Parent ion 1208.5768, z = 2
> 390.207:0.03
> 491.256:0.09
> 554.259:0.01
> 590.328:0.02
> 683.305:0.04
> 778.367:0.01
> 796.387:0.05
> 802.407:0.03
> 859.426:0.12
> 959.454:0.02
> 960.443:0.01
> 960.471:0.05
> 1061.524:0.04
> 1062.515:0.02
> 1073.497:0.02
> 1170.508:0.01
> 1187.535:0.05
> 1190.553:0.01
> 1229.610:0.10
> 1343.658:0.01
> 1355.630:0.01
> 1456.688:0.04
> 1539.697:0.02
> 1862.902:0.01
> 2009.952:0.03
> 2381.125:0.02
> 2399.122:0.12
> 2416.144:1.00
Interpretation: SGYVFELYNNPATTGPDVTTGGR
Match confidence: very strong
PTMs: none
Elemental formula: C106H158N28O37
Calculated mass: 2415.1343 Da
Precursor error: +2.0 ppm
Explained intensity: 91%
Bonds covered: 14 of 22
Neutral mass: 2415.139 Da
Peptide ends: one end was not made by the enzyme
Order taken from the database: S1-V4, P11-A12, P16-D17, T20-R23
Peak labels: prec = 2416.144 | y9 = 859.426 | y13 = 1229.610 | y5 = 491.256 | b10 = 1187.535 | b7 = 796.387 | y10 = 960.471 | b6 = 683.305 | y11 = 1061.524 | b13 = 1456.688 | y19 = 2009.952 | y8 = 802.407 | y4 = 390.207 | b9 = 1073.497 | b14-H2O = 1539.697 | b8 = 959.454 | y6 = 590.328 | b5 = 554.259 | y14 = 1343.658 | b12 = 1355.630 | y18 = 1862.902 | b10-NH3 = 1170.508 | b7-H2O = 778.367

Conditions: Biological source: Flavobacterium johnsoniae. Sample conditions: medium: CYE medium. The digesting enzyme was trypsin. The experiment used timsTOF Pro as its mass spectrometer.